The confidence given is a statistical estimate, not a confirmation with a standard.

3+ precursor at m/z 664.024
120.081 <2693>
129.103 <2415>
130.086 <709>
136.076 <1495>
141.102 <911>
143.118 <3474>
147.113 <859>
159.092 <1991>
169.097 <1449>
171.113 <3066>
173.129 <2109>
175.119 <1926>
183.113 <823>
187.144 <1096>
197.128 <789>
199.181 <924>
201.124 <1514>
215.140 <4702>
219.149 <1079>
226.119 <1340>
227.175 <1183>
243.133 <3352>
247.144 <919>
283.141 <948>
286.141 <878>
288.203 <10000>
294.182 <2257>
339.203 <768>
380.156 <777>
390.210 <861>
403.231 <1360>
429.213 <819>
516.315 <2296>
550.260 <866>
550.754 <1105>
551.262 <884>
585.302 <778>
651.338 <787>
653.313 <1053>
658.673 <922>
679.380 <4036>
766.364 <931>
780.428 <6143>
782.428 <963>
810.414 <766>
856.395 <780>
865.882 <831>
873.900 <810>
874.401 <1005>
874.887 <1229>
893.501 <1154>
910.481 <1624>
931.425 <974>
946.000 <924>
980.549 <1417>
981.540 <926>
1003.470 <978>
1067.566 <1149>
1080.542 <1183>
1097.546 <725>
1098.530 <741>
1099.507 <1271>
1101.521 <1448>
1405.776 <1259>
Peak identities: 175.119 is y1; 288.203 is y2; 403.231 is y3; 516.315 is y4; 679.380 is y5; 780.428 is y6; 893.501 is y7; 980.549 is y8; 1067.566 is y9; 1405.776 is y12; 910.481 is y16^2; 946.000 is y17^2; 171.113 is b2; 286.141 is b3; 585.302 is b6; 810.414 is b8; 1080.542 is b11-NH3; 143.118 is a2; 173.129 is internal-LS-CO; 183.113 is internal-LS-H2O; 187.144 is internal-LT-CO; 197.128 is internal-LT-H2O; 201.124 is internal-LS; 215.140 is internal-LT; 226.119 is internal-PQ; 339.203 is internal-PQL; 136.076 is imm. Y
Candidate: VADNGKPQLSSLTYIDIR
Estimated probability: 99%
Modified residues: none
Elemental formula: C87H144N24O29
Cleavages seen: 14 of 17
Measured neutral mass: 1989.050 Da

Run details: The biological material was derived from Homo sapiens. Protease: trypsin. Note that fragmentation was by HCD.